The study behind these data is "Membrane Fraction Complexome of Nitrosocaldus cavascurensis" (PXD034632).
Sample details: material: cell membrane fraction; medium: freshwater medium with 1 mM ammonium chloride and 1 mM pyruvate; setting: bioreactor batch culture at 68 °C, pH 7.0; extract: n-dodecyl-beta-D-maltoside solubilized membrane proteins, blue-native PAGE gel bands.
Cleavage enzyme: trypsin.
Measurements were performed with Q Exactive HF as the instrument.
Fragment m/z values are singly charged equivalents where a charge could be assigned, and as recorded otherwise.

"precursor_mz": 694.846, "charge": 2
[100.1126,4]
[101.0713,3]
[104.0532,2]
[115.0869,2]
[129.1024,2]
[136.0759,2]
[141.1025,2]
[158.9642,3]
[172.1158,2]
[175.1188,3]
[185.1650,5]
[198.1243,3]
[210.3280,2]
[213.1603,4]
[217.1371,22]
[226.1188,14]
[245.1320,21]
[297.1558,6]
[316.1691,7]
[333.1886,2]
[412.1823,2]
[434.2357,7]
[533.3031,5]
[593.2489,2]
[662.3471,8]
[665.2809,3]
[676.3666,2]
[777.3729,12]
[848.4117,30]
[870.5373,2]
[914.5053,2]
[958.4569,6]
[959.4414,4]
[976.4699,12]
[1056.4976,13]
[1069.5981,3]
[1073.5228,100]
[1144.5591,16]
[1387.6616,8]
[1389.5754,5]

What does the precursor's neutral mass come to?
Mass (neutral) 1387.677 Da, computed as (m/z − 1.00728) × 2.

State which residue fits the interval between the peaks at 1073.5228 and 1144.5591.
Spacing 71.0363 -> alanine (A), residue mass 71.0371.

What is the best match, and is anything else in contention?
MLAPQADEVTASR [0.99]

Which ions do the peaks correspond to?
101.0713 = imm. Q, 104.0532 = imm. M, 175.1188 = y1+, 198.1243 = int(PQ-CO), 217.1371 = a2+, 226.1188 = int(PQ), 245.1320 = b2+, 297.1558 = int(APQ), 316.1691 = b3+, 333.1886 = y3+, 412.1823 = int(PQAD), 434.2357 = y4+, 533.3031 = y5+, 662.3471 = y6+, 777.3729 = y7+, 848.4117 = y8+, 958.4569 = y9-H2O+, 959.4414 = y9-NH3+, 976.4699 = y9+, 1056.4976 = b10+, 1073.5228 = y10+, 1144.5591 = y11+

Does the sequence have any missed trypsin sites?
No missed cleavages.

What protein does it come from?
DUF1512 domain-containing protein (NCAV_1076, A0A2K5ARH6), residues 148 to 160.

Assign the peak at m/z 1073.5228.
The peak at m/z 1073.5228 comes from y10+, that is, the last 10 residues (PQADEVTASR), charge 1+.